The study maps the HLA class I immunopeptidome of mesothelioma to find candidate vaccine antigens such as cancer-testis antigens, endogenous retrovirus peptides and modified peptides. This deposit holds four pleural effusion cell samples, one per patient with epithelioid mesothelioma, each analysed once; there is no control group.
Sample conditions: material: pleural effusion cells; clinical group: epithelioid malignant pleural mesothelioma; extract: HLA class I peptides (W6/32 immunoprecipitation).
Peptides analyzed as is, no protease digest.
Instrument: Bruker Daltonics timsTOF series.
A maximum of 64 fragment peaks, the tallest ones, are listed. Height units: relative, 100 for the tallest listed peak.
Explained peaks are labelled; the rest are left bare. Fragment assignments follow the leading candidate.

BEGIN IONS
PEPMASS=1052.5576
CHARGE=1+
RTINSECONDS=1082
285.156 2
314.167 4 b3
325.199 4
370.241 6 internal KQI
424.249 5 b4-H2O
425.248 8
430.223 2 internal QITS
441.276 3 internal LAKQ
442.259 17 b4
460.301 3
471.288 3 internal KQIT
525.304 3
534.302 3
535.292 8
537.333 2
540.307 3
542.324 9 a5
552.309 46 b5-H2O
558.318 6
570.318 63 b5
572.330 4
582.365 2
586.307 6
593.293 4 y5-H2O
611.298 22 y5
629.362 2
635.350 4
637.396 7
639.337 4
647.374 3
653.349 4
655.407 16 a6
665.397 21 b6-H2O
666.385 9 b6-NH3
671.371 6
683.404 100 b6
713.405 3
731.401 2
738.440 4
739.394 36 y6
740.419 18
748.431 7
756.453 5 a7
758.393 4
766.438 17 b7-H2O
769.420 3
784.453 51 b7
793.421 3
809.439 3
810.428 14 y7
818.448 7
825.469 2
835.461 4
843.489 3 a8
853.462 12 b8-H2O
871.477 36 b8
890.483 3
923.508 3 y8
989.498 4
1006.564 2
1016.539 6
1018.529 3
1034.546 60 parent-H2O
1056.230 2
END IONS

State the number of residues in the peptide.
Residue count: 9.

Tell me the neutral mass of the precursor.
1051.550 Da = 1 × (m/z − 1.00728).

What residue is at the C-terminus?
Residue: tyrosine (Y).

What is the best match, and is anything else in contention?
ELAKQITSY
How sure: 0.99
Other possibilities: none in contention

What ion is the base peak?
Ion b6 is the peak at m/z 683.404: the first 6 residues (ELAKQI), charge 1+.